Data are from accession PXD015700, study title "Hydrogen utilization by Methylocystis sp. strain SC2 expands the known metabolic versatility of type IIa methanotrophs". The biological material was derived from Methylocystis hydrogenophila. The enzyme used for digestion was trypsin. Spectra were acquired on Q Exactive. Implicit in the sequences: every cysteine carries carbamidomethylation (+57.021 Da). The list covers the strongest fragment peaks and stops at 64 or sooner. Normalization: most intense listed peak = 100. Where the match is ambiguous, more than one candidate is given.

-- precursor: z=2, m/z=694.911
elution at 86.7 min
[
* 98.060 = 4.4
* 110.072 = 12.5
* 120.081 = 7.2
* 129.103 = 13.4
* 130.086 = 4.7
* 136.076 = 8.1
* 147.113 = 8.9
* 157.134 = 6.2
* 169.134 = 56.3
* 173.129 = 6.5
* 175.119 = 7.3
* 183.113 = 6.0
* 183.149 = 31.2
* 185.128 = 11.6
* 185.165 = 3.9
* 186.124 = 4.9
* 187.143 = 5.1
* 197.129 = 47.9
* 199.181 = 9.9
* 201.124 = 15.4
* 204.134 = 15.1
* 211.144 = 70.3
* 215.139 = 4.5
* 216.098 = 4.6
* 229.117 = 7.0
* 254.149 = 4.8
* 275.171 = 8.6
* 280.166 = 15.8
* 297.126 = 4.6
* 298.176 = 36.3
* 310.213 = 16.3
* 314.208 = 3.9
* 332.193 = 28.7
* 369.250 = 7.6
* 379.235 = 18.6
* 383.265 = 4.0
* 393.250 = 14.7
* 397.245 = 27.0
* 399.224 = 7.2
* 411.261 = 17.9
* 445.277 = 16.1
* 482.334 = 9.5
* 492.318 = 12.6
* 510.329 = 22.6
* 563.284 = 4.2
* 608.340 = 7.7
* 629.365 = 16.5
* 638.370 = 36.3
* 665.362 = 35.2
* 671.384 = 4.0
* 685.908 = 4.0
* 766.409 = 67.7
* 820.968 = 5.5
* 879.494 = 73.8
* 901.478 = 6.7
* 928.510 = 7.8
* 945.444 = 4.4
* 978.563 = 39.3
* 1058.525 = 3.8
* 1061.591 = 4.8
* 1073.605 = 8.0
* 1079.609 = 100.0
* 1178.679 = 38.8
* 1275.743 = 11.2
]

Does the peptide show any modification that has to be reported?
The answer is no.

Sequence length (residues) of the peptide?
Residue count: 14.

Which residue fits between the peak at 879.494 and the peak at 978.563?
Spacing 99.069 -> valine (V), residue mass 99.068.

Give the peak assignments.
y_1 +K 147.113 | y_2 +G 204.134 | y_3 +A 275.171 | y_4 +G 332.193 | y_5 +L 445.277 | y_6 +Y 608.340 | y_7 +G 665.362 | y_8 +T 766.409 | y_9 +I 879.494 | y_10 +V 978.563 | y_11 +T 1079.609 | y_12 +V 1178.679 | y_13²⁺ +P 638.370 | b_2 +IP 211.144 | b_3 +V 310.213 | b_4 +T 411.261 | b_5 +V 510.329 | y_1-H2O 129.103 | y_1-NH3 130.086 | y_2-H2O 186.124 | y_11-H2O 1061.591 | y_13-H2O²⁺ 629.365 | b_4-H2O 393.250 | b_5-H2O 492.318 | a_2 183.149 | a_4 383.265 | a_5 482.334 | p-H2O²⁺ 685.908 | internal PV-CO 169.134 | internal VT-CO 173.129 | internal VT-H2O 183.113 | internal IT-CO 187.143 | internal PV 197.129 | internal VT 201.124 | internal IT 215.139 | internal PVT-H2O 280.166 | internal PVT 298.176 | internal TVI 314.208 | internal PVTV 397.245 | imm(Y) 136.076

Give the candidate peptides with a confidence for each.
IPVTVITGYLGAGK
Probability correct: 0.99
Next best: nothing close

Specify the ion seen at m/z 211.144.
What appears at m/z 211.144 is b_2, namely the first 2 residues (IP), charge 1+.

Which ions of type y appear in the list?
y1, y2, y3, y4, y5, y6, y7, y8, y9, y10, y11, y12 and y13.